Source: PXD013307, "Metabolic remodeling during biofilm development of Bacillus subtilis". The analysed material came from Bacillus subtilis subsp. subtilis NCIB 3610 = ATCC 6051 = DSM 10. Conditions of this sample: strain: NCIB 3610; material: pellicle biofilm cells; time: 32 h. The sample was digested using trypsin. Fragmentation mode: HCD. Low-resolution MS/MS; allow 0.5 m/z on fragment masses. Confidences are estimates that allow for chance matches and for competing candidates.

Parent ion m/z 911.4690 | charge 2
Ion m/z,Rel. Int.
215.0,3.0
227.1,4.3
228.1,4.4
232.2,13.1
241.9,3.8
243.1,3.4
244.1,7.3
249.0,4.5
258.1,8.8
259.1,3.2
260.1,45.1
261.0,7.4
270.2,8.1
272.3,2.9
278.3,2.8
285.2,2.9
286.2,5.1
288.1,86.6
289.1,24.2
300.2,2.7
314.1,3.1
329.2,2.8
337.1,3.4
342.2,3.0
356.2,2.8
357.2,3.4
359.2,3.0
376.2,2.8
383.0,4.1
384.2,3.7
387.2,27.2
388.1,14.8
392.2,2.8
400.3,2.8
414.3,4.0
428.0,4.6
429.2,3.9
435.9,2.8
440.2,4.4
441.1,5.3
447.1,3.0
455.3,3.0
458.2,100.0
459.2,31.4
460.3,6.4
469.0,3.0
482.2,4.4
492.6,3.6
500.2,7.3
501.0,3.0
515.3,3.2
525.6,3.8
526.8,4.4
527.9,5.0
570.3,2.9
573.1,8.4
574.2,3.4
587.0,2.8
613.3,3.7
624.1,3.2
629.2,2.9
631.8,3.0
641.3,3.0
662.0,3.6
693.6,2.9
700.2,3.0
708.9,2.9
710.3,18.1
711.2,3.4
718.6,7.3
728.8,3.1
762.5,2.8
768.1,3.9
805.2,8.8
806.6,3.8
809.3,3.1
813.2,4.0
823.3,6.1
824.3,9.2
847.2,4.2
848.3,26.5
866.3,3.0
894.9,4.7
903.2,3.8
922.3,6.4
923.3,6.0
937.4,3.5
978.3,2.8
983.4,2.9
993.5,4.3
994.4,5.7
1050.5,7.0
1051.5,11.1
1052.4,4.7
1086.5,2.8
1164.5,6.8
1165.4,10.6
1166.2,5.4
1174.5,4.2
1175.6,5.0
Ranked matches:
1. TWVISANGAVIHDPEGR (99%)
PTMs: none; Calculated mass: 1820.9169 Da; Error: +3.6 ppm; Backbone bonds with an ion: 11 of 16; Protein: Phosphatase YwpJ (ywpJ, P94592); Protein positions: 59-75; Species: Bacillus subtilis; Measured neutral mass: 1820.923 Da; Stretches of unproven order: T1-W2, S5-A6, A9-V10, P14-E15, G16-R17
Peaks accounted for: 458.2: y4 | 288.1: b2 | 260.1: a2 | 459.2: y4 13C | 387.2: b3 | 710.3: y6 | 232.2: y2 | 573.1: y5 | 270.2: b2-H2O | 500.2: b4 | 1050.5: y10 | 1164.5: y11 | 823.3: y7 | 441.1: y4-NH3 | 440.2: y4-H2O | 482.2: b4-H2O | 993.5: y9 | 574.2: y5 13C | 711.2: y6 13C | 359.2: a3 | 501.0: b4 13C | 215.0: y2-NH3